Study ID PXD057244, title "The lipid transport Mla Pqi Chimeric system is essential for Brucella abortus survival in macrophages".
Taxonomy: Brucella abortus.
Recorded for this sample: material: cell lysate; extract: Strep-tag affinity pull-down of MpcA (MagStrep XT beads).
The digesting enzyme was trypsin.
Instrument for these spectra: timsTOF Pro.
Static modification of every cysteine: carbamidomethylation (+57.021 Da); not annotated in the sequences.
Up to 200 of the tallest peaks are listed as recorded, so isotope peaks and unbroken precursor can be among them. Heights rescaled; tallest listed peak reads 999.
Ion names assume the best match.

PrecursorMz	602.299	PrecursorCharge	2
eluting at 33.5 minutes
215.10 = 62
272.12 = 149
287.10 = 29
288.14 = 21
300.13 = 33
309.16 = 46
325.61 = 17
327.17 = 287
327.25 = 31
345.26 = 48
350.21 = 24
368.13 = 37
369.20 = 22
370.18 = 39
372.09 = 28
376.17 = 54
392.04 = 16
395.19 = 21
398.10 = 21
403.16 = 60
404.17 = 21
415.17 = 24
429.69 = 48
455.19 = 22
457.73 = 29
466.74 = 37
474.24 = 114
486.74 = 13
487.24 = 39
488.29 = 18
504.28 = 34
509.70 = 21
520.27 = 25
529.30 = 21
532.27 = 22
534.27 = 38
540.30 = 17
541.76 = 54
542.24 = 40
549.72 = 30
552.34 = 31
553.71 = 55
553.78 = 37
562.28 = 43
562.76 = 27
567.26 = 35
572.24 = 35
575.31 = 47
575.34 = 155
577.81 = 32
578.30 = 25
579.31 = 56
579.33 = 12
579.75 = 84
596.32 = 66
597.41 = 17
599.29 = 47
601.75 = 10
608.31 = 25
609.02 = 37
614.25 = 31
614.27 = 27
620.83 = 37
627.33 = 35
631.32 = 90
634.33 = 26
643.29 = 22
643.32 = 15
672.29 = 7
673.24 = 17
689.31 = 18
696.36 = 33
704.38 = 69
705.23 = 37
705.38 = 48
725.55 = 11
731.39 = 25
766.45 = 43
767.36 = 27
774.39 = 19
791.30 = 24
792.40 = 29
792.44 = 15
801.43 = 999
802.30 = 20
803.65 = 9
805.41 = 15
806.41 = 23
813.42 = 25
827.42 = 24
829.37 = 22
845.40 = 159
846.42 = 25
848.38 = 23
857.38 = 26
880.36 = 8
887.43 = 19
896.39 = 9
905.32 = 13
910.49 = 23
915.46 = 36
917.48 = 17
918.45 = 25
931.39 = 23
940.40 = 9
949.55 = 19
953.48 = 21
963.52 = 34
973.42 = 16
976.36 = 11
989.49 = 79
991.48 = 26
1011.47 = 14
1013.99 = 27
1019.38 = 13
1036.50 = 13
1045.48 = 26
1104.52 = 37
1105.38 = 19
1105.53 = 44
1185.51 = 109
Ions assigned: y5 = 575.34; y6 +E = 704.38; y7 +P = 801.43; y8^2 +M = 466.74; y9 +G = 989.49; y10 +D = 1104.52; b2 +VD = 215.10; b3 +G = 272.12; b4 +M = 403.16; y9-NH3^2 = 486.74; b10-H2O = 1011.47; int(GMPE) = 415.17; b4 13C = 404.17; y6 13C = 705.38; y10 13C = 1105.53
Top candidate: VDGMPEGMVIR - high
Mods: none | Formula: C50H86N14O16S2 | Intensity explained: 34% | Bond coverage: 6 of 10 | Precursor neutral mass: 1202.583 Da | Stretches of unproven order: G7-R11